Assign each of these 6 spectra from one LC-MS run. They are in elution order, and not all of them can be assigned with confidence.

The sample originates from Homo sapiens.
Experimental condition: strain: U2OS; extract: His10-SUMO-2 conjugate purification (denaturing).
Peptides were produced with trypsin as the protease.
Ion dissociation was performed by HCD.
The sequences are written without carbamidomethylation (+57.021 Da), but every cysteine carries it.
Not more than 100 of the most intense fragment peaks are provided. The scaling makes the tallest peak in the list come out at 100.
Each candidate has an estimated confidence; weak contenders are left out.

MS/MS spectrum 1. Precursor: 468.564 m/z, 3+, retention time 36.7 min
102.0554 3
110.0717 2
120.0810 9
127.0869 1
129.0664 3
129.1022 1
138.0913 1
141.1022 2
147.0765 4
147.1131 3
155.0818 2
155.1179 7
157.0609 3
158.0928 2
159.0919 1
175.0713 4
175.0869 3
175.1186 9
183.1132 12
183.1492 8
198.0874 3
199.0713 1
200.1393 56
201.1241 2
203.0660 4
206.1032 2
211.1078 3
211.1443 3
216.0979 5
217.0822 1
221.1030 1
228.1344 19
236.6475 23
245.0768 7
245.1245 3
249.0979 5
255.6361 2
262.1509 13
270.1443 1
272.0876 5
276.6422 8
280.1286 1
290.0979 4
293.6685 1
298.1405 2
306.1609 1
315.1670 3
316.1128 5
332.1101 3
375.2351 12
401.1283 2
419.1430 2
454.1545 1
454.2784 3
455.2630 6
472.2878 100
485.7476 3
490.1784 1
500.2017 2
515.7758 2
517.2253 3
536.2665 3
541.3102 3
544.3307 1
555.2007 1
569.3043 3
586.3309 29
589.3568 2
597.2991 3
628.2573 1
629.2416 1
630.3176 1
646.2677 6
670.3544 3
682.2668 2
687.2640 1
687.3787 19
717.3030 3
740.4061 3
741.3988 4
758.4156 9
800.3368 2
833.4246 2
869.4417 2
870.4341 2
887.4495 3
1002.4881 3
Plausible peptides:
  NLSSDEATNPISR | 0.99
Formula: C56H94N18O24 | Theoretical neutral mass: 1402.6688 Da | Intensity explained: 82% | Cleavages seen: 11 of 12 | Order not shown by the fragments: N1-L2
Explained peaks:
472.2878 → y4
200.1393 → a2
586.3309 → y5
236.6475 → y4++
228.1344 → b2
687.3787 → y6
262.1509 → y2
375.2351 → y3
183.1132 → int(LS-H2O)
758.4156 → y7
175.1186 → y1
183.1492 → int(PI-CO)
245.0768 → int(DE)
455.2630 → y4-NH3
646.2677 → b6
216.0979 → int(TN)
272.0876 → int(SSD-H2O)
316.1128 → int(DEA)
175.0713 → int(SS)
203.0660 → int(SD)
147.0765 → int(SS-CO)
290.0979 → int(SSD)
102.0554 → immonium E
1002.4881 → y9
211.1443 → int(PI)
670.3544 → y6-NH3
315.1670 → b3
157.0609 → int(SS-H2O)
211.1078 → b2-NH3
517.2253 → b5
887.4495 → y8
740.4061 → y7-H2O
198.0874 → int(TN-H2O)
569.3043 → y5-NH3
245.1245 → y2-NH3
717.3030 → b7
454.2784 → y4-H2O
332.1101 → int(SDE)
201.1241 → int(LS)
869.4417 → y8-H2O
870.4341 → y8-NH3
298.1405 → b3-NH3
419.1430 → int(SSDE)
158.0928 → y1-NH3
800.3368 → b8-H2O
500.2017 → b5-NH3
217.0822 → int(DE-CO)
628.2573 → b6-H2O
293.6685 → y5++
629.2416 → b6-NH3

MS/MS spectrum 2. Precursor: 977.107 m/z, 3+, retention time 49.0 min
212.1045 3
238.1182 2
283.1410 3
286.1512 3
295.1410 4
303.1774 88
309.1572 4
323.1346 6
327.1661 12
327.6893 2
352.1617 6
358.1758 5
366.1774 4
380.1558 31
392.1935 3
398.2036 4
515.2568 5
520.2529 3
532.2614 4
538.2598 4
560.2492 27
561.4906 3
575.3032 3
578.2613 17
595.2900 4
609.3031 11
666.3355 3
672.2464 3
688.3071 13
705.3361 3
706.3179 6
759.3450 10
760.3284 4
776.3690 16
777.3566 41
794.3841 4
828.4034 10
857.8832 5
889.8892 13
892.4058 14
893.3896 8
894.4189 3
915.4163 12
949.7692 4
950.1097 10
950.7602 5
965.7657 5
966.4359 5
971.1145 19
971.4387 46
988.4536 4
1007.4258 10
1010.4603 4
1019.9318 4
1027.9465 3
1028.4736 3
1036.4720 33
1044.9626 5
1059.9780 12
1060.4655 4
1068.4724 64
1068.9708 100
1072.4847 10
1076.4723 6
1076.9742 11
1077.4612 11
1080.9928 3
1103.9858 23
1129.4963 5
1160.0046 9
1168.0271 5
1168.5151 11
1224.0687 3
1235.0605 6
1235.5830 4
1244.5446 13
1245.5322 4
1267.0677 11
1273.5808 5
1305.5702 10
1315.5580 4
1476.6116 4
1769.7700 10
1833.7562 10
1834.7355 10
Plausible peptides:
  QGPGGPTQAPPYPGMNRTDDMM(ox)VPDQR | 0.55
  QGPGGPTQAPPYPGMNRTDDM(ox)MVPDQR | 0.35
The fragments leave the site open.
Explained peaks (first sequence):
1068.9708 → y18++ isotope
303.1774 → y2
1068.4724 → y18++
971.4387 → precursor-NH3+++
777.3566 → b9-NH3
1036.4720 → y18-CH4SO++
380.1558 → b5-NH3
1103.9858 → y19++
971.1145 → precursor-H2O+++
578.2613 → b7-NH3
776.3690 → b9-H2O
892.4058 → y7
889.8892 → y15++
327.1661 → int(PTQ)
915.4163 → y25+++
1076.9742 → b21-NH3++ isotope
1267.0677 → y22++
828.4034 → y7-CH4SO
1007.4258 → y8
1305.5702 → b25-NH3++
1076.4723 → b21-NH3++
323.1346 → b4-NH3
706.3179 → b8-NH3
515.2568 → y4
358.1758 → int(PPY)
1168.0271 → y20++
857.8832 → y15-CH4SO++
794.3841 → b9
1010.4603 → b20-H2O++
1315.5580 → y24-NH3++
1476.6116 → y12-NH3
398.2036 → int(PTQA)
595.2900 → b7
309.1572 → int(PGGP)
1019.9318 → y17++
538.2598 → int(PGGPTQ)
705.3361 → b8-H2O
286.1512 → y2-NH3
212.1045 → int(GPG)
283.1410 → b3

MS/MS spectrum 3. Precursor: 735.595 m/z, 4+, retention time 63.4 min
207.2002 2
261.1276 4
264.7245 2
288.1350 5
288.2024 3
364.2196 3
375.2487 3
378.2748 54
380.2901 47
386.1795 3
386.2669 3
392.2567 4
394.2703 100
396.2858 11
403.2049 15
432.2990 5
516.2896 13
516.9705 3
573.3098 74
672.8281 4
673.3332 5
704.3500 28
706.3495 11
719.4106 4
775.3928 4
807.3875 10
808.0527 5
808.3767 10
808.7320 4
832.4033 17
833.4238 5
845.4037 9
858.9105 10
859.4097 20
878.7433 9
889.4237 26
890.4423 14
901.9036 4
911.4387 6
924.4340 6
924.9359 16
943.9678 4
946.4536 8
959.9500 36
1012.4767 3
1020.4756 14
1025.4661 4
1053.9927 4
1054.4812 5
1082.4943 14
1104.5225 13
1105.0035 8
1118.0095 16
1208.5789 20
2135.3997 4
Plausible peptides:
  GTFPDAREQEIRMGQMAMGGAMGINNR isolated at M+1 | 0.90
Formula: C119H196N40O39S4 | Theoretical neutral mass: 2937.3466 Da | Intensity explained: 46% | Cleavages seen: 10 of 26 | Order not shown by the fragments: G1-P4, D5-Q15, I24-R27
Explained peaks:
573.3098 → y5
959.9500 → b17++
704.3500 → y6
889.4237 → y9
859.4097 → b15++ isotope
832.4033 → y8
924.9359 → b16++ isotope
1118.0095 → b21++
403.2049 → b4
1082.4943 → b20++
1020.4756 → y10
516.2896 → y4
808.3767 → b23+++
858.9105 → b15++
924.4340 → b16++
288.1350 → b3-H2O
1025.4661 → b18++
1053.9927 → b19++
775.3928 → y7
386.1795 → y3-NH3

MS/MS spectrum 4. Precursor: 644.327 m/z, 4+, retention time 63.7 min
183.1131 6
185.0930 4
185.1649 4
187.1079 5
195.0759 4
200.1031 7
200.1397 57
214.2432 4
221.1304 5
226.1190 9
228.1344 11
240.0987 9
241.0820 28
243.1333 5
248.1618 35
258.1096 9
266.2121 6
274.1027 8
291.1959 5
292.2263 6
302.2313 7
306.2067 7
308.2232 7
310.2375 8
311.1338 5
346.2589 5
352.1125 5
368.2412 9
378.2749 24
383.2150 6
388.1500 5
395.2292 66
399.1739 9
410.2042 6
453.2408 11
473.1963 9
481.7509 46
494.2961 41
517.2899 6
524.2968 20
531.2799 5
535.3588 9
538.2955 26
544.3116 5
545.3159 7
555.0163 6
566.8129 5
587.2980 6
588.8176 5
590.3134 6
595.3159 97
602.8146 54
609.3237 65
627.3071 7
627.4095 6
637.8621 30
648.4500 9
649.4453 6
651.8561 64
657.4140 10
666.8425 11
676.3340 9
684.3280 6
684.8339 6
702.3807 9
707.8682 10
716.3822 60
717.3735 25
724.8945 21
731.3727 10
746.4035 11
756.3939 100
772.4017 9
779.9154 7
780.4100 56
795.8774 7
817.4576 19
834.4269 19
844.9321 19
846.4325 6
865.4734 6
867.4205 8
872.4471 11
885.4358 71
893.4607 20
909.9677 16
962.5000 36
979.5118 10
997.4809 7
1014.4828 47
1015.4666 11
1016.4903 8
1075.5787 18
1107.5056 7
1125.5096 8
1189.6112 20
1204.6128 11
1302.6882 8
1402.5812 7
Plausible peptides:
  NLPQHRFPAAGLEQEEFDVFTK isolated at M+1 | 0.90
Formula: C117H173N31O35 | Theoretical neutral mass: 2572.2710 Da | Intensity explained: 56% | Cleavages seen: 17 of 21 | Order not shown by the fragments: N1-L2, P3-Q4, P8-A9, T21-K22
Explained peaks:
756.3939 → y6
595.3159 → b11++
885.4358 → y7
395.2292 → y3
609.3237 → y5
651.8561 → b12++
716.3822 → b13++
200.1397 → a2
780.4100 → b14++
1014.4828 → y8
494.2961 → y4
248.1618 → y2
893.4607 → b7
1189.6112 → b11
844.9321 → b15++
453.2408 → b4
746.4035 → b6
228.1344 → b2
707.8682 → b13-NH3++
240.0987 → int(EQ-H2O)
226.1190 → int(PQ)
258.1096 → int(EQ)
867.4205 → y7-H2O
1302.6882 → b12
1125.5096 → y9-NH3
200.1031 → int(AAG)
684.8339 → y11-NH3++ isotope
590.3134 → b5
684.3280 → y11-NH3++
587.2980 → y20++++
566.8129 → b10++
531.2799 → b9++
243.1333 → int(LE)

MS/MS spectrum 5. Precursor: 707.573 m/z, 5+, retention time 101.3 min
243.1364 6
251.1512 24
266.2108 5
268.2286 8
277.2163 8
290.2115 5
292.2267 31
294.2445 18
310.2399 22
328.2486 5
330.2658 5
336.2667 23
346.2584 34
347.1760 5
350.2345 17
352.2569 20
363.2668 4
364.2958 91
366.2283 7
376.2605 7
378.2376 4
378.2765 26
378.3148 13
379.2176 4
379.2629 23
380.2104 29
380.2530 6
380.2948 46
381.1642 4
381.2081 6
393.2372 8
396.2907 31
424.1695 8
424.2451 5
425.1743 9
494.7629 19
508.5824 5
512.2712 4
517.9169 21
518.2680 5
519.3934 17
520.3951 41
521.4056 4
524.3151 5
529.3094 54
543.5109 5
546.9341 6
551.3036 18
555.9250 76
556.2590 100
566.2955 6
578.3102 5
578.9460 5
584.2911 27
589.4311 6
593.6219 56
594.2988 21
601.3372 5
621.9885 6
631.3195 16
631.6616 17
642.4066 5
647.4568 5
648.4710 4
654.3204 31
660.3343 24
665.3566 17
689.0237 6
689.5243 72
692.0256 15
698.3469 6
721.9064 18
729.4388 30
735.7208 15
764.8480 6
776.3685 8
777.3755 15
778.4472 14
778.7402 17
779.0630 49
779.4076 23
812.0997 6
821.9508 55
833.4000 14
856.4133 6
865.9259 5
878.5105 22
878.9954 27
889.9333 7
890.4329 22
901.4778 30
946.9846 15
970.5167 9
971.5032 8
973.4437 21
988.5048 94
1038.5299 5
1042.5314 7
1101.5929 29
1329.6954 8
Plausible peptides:
  HISDLYEDLRDGHNLISLLEVLSGDSLPREK | 0.98
Formula: C154H249N43O52 | Theoretical neutral mass: 3532.8162 Da | Intensity explained: 44% | Cleavages seen: 17 of 30 | Order not shown by the fragments: H1-I2, S3-L5, Y6-D8, L9-H13, G24-D25, P28-K31
Explained peaks:
556.2590 → b14+++ isotope
988.5048 → y9
555.9250 → b14+++
593.6219 → b15+++
821.9508 → y15++
529.3094 → y4
729.4388 → y6
901.4778 → y8
1101.5929 → y10
251.1512 → b2
660.3343 → b17+++
878.5105 → y16++
973.4437 → b8
517.9169 → b13+++
494.7629 → y9++
551.3036 → y10++
721.9064 → y13++
778.7402 → b20+++
665.3566 → y12++
631.3195 → b16+++
735.7208 → b19+++
778.4472 → y14++
833.4000 → b14++
970.5167 → y9-H2O
971.5032 → y9-NH3
1329.6954 → y12
776.3685 → b13++
889.9333 → b15++
566.2955 → b5
642.4066 → y5

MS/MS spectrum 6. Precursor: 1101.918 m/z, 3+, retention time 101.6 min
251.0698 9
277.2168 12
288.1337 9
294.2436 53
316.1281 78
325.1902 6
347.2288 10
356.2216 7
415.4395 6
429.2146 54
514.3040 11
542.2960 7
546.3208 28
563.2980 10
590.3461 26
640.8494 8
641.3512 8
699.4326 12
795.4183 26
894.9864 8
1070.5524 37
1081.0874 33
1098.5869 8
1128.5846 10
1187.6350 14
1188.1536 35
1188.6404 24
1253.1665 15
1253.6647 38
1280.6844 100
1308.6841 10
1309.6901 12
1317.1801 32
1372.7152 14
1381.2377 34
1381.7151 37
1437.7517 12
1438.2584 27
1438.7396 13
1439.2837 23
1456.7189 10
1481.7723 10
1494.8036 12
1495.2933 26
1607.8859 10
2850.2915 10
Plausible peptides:
  WELLQQMNVGTRPINLEPIFQGYIDSLK isolated at M+1 | 0.65
  WELLQ(deam)QMNVGTRPINLEPIFQGYIDSLK | 0.25
A deamidated peptide is hard to tell from a heavier isotope of the unmodified one.
Explained peaks (first sequence):
1280.6844 → y11
316.1281 → b2
429.2146 → b3
1253.6647 → y22++ isotope
1070.5524 → y9
1381.2377 → y24++
1081.0874 → y19++
1317.1801 → y23++
1438.2584 → y25++ isotope
795.4183 → y7
1253.1665 → y22++
1187.6350 → y21++
1372.7152 → y24-NH3++
1438.7396 → b12-H2O
1437.7517 → y25++
514.3040 → a4
1456.7189 → b12
347.2288 → y3
1308.6841 → y23-NH3++
288.1337 → a2
641.3512 → y11++ isotope
640.8494 → y11++
542.2960 → b4